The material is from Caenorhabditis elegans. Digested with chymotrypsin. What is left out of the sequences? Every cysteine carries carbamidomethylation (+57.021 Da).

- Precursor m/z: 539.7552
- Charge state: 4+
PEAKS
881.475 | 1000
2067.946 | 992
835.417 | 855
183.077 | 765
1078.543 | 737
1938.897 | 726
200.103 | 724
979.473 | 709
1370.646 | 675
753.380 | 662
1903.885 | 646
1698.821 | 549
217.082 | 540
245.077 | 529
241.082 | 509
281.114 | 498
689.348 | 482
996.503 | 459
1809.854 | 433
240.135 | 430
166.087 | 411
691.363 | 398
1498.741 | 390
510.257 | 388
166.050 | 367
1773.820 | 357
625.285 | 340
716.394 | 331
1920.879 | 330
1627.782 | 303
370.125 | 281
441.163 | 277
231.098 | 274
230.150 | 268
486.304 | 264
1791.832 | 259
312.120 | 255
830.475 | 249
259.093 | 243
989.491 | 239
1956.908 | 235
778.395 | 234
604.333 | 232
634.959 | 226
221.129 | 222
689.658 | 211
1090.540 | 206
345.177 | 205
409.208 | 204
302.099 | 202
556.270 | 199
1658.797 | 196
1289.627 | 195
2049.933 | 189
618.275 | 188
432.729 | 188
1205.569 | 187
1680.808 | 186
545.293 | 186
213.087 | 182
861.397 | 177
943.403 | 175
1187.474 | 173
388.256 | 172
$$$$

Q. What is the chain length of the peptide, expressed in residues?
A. Number of residues: 19.

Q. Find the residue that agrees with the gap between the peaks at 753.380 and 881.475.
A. They sit 128.095 apart, and that matches lysine (K) (residue mass 128.095).

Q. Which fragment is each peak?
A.
- 166.087: y1
- 281.114: y2
- 409.208: y3
- 510.257: y4
- 625.285: y5
- 753.380: y6
- 881.475: y7
- 996.503: y8
- 556.270: y9^2
- 1370.646: y12
- 1498.741: y13
- 1627.782: y14
- 1698.821: y15
- 1956.908: y17
- 200.103: b2
- 432.729: y7-17^2
- 979.473: y8-17
- 1680.808: y15-18
- 1809.854: y16-18
- 1938.897: y17-18
- 2067.946: y18-17
- 183.077: b2-17
- 312.120: b3-17
- 441.163: b4-17
- 217.082: int(TD)
- 230.150: int(KT)
- 231.098: int(EE-28)
- 241.082: int(EE-18)
- 259.093: int(EE)
- 345.177: int(KDT)

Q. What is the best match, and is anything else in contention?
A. {"AQEEAEKTGTDDKKDTKDF": "99%"}

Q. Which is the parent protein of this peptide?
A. Histidine kinase/HSP90-like ATPase domain-containing protein (hsp-75, Q2L6Y6), residues 517 to 535.

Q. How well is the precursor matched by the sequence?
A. theoretical_mz=539.7552; error=0.0 ppm.

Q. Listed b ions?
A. b2.